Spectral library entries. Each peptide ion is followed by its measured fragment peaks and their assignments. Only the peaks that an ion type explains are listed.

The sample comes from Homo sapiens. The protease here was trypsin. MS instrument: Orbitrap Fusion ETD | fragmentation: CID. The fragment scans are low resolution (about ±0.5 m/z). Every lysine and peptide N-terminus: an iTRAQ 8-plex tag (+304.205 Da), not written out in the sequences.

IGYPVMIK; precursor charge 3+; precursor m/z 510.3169
  282.74 [24] y2²⁺
  348.26 [38] y3²⁺
  368.26 [27] b4²⁺
  417.79 [42] b5²⁺
  418.28 [16] b1
  446.31 [31] y5²⁺
  451.35 [100] y1
  452.23 [20] y1 iso1
  483.31 [55] b6²⁺
  539.80 [59] b7²⁺
  564.44 [46] y2
  565.41 [13] y2 iso1
  638.45 [29] b3
  695.47 [37] y3
  696.41 [12] y3 iso1
  834.52 [37] b5
  835.49 [24] b5 iso1
  965.50 [30] b6
  966.60 [14] b6 iso1
Reliability: high, 98%

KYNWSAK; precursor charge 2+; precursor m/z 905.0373
  451.33 [38] y1
  737.54 [88] b1
  795.48 [87] y4
  872.50 [37] a2
  895.98 [100] precursor-H2O²⁺
  1014.61 [35] b3
  1072.54 [67] y6
  1200.60 [31] b4
  1358.77 [40] b6
Reliability: fairly high, 90%

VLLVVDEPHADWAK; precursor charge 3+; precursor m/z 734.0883
  451.36 [19] y1
  516.36 [35] y6²⁺
  522.37 [22] y2
  564.82 [36] y7²⁺
  576.33 [14] b8-H2O²⁺
  629.42 [62] y8²⁺
  630.46 [100] b3
  631.43 [49] b3 iso1
  708.51 [14] y3
  894.52 [18] y5
  943.65 [31] b6
  1072.65 [25] b7
Reliability: high, 99%

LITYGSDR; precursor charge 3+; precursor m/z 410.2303
  299.19 [42] y5²⁺
  349.73 [64] y6²⁺
  359.25 [14] y3-H2O
  389.29 [80] b4-H2O²⁺
  398.29 [37] b4²⁺
  404.22 [86] precursor-H2O³⁺
  418.33 [32] b1
  434.29 [100] y4
  435.24 [18] y4 iso1
  531.36 [51] b2
  597.31 [36] y5
  632.47 [32] b3
  698.33 [20] y6
Reliability: fairly high, 95%